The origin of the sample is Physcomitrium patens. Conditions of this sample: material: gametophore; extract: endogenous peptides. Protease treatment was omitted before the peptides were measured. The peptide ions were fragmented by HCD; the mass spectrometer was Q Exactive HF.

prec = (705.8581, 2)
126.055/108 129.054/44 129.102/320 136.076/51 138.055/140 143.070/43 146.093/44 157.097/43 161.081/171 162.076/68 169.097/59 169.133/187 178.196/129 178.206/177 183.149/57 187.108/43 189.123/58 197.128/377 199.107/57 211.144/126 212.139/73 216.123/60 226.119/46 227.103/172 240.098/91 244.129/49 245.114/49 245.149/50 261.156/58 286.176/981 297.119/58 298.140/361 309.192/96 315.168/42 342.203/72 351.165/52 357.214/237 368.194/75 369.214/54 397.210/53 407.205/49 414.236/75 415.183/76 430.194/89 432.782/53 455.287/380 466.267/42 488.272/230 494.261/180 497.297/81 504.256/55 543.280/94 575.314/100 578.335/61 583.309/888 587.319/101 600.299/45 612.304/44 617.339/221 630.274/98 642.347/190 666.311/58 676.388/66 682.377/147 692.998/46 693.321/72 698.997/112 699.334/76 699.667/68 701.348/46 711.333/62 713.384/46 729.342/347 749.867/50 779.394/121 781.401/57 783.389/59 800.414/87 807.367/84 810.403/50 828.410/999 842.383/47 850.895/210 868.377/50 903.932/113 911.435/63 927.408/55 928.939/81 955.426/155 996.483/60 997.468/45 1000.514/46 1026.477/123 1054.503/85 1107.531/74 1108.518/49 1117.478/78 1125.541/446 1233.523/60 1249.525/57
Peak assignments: y2 +VA = 189.123, y3 +P = 286.176, y4 +A = 357.214, y6 +PE = 583.309, y7 +V = 682.377, b3 +DAK = 315.168, b4 +D = 430.194, b6 +AE = 630.274, b7 +V = 729.342, b8 +V = 828.410, b10 +PE = 1054.503, b11 +A = 1125.541, b3-NH3 = 298.140, b7-H2O = 711.333, b8-H2O = 810.403, b11-H2O = 1107.531, b11-NH3 = 1108.518, a7 = 701.348, a8 = 800.414, int. VPEA = 397.210, int. DAEV = 415.183, int. PEAPV = 494.261
Best match: DAKDAEVVPEAPVA, high, 98%
Modifications: none
Formula: C61H99N15O23
Mass error: -1.5 ppm
Matched intensity: 43%
Bonds covered: 8 of 13
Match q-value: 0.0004
Protein match: Uncharacterized protein (LOC112274277, A0A2K1IR35)
Taxon: Physcomitrium patens
Order taken from the database: D1-K3, A5-E6, P9-E10, V13-A14